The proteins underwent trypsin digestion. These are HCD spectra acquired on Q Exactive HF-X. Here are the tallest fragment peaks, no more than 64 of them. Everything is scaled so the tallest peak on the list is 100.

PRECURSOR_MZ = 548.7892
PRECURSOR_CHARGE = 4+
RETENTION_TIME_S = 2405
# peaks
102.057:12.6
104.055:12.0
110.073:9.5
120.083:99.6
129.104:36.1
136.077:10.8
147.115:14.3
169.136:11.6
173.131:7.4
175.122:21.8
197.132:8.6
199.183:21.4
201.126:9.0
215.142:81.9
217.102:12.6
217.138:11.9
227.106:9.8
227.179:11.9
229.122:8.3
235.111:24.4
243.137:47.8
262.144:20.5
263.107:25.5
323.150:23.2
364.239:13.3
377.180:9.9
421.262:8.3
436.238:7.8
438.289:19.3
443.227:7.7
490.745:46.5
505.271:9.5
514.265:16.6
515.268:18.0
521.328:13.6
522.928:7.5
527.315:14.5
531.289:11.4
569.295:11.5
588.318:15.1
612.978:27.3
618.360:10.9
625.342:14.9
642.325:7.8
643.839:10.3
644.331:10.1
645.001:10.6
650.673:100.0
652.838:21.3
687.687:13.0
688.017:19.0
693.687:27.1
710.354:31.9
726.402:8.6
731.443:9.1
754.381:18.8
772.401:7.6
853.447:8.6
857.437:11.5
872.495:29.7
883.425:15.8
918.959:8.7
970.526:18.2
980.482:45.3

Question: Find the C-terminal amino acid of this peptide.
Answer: R, arginine.

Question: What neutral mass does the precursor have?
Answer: Multiplying (m/z − 1.00728) by 4 gives a neutral mass of 2191.128 Da.

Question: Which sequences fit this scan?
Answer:
1) LELMTRPENKPEESSLYR	0.99

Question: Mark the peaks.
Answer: Imm-E at 102.057; Imm-M at 104.055; Imm-Y at 136.077; int SL-CO at 173.131; y(1) at 175.122; int SL at 201.126; a(2) at 215.142; int PE at 227.106; b(2) at 243.137; y(8)++ at 490.745; y(14)+++ at 569.295; b(5) at 588.318; y(15)+++ at 612.978; y(5) at 625.342; y(16)+++ at 650.673; y(17)+++ at 693.687; b(6)-H2O at 726.402; y(6) at 754.381; y(14)++ at 853.447; y(7) at 883.425; y(15)++ at 918.959; b(8) at 970.526; y(8) at 980.482

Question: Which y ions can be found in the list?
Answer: y1, y5, y6, y7, y8, y14, y15, y16 and y17.

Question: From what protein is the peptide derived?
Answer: Glyoxalase (yyaH, A0A1D2LC77, Brochothrix thermosphacta), residues 52 to 69.

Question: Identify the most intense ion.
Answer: At m/z 650.673: y(16)+++, corresponding to the last 16 residues (LMTRPENKPEESSLYR), charge 3+.

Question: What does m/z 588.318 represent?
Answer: Assignment for m/z 588.318: b(5), i.e. the first 5 residues (LELMT), charge 1+.